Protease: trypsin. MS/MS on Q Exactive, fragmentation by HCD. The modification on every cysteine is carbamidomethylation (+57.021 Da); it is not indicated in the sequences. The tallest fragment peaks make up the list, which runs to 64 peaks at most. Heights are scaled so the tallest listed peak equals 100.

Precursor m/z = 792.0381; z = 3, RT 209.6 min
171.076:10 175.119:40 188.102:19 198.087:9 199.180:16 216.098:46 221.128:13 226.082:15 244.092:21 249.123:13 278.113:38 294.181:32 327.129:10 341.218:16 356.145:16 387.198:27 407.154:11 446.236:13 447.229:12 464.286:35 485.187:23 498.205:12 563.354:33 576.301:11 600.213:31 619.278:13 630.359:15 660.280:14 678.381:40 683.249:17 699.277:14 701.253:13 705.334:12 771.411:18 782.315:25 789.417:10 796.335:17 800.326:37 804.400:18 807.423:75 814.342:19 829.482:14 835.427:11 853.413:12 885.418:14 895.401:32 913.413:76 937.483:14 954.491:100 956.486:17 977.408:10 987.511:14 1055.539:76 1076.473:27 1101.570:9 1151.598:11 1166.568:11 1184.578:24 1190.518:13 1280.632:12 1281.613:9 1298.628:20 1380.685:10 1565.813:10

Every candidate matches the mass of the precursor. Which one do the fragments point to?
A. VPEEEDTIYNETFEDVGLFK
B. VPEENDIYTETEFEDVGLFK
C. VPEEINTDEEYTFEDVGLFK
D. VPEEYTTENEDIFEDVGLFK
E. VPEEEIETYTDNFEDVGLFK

It's A: VPEEEDTIYNETFEDVGLFK.

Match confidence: very high
Explained peaks: y8 at 954.491 | b8 at 913.413 | y9 at 1055.539 | y7 at 807.423 | internal-NE-CO at 216.098 | y6 at 678.381 | internal-YN at 278.113 | b7 at 800.326 | y4 at 464.286 | y5 at 563.354 | b8-H2O at 895.401 | y2 at 294.181 | internal-PEEED at 600.213 | b9 at 1076.473 | b7-H2O at 782.315 | y10 at 1184.578 | internal-PEEE at 485.187 | internal-NE at 244.092 | y11 at 1298.628 | internal-PEE at 356.145 | internal-NE-H2O at 226.082 | b6 at 699.277 | a8 at 885.418 | internal-TF-CO at 221.128 | internal-TF at 249.123 | b10 at 1190.518 | internal-YNE at 407.154 | y10-H2O at 1166.568 | y7-H2O at 789.417